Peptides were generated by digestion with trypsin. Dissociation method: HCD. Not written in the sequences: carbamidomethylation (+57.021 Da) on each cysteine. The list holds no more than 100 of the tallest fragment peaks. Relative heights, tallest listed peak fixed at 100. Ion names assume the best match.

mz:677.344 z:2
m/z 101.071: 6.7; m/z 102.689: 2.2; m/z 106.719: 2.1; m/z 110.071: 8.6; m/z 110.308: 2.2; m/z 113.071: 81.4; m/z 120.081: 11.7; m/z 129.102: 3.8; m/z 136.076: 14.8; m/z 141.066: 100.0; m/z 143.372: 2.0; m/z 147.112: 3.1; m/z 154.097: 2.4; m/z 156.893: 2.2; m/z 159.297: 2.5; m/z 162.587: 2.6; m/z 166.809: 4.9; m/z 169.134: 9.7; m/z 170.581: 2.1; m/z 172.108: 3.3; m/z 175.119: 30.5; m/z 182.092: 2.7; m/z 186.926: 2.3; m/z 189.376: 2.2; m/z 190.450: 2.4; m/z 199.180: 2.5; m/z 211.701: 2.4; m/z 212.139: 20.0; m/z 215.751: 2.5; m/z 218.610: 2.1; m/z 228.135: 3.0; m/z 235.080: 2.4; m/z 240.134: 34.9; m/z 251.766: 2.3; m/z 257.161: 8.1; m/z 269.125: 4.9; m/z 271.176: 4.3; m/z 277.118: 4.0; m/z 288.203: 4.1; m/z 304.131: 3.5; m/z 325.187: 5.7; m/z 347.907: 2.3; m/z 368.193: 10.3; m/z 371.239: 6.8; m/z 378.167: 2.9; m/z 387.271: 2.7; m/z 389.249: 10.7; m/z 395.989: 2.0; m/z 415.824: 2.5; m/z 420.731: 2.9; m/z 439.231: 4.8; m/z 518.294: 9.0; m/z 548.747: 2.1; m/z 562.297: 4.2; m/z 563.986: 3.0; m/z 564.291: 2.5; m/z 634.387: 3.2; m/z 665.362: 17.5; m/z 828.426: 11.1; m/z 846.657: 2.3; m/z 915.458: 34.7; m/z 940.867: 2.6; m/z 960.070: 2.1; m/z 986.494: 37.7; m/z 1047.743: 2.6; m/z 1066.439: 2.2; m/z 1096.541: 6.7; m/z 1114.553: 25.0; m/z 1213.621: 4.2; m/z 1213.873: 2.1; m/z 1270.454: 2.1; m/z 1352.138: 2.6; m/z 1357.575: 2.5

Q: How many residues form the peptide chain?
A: 11 residues.

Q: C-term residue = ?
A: Arginine, written R.

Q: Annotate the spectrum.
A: 175.119 -> y1 +R; 288.203 -> y2 +L; 389.249 -> y3 +T; 518.294 -> y4 +E; 665.362 -> y5 +F; 828.426 -> y6 +Y; 915.458 -> y7 +S; 986.494 -> y8 +A; 1114.553 -> y9 +Q; 1213.621 -> y10 +V; 141.066 -> b1 +(carb)-P; 240.134 -> b2 +V; 368.193 -> b3 +Q; 439.231 -> b4 +A; 271.176 -> y2-NH3; 371.239 -> y3-H2O; 1096.541 -> y9-H2O; 113.071 -> a1; 212.139 -> a2; 228.135 -> int(VQ); 277.118 -> int(FE); 378.167 -> int(FET); 101.071 -> immonium Q; 120.081 -> immonium F; 136.076 -> immonium Y

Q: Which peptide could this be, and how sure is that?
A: (carb)-PVQASYFETLR
Reliability: 99%

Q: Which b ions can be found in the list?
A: b1, b2, b3 and b4.

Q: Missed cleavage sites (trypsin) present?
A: No missed sites.

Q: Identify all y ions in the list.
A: y1, y2, y3, y4, y5, y6, y7, y8, y9 and y10.

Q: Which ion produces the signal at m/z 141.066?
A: The ion at m/z 141.066 is b1, corresponding to the first residue (P), charge 1+.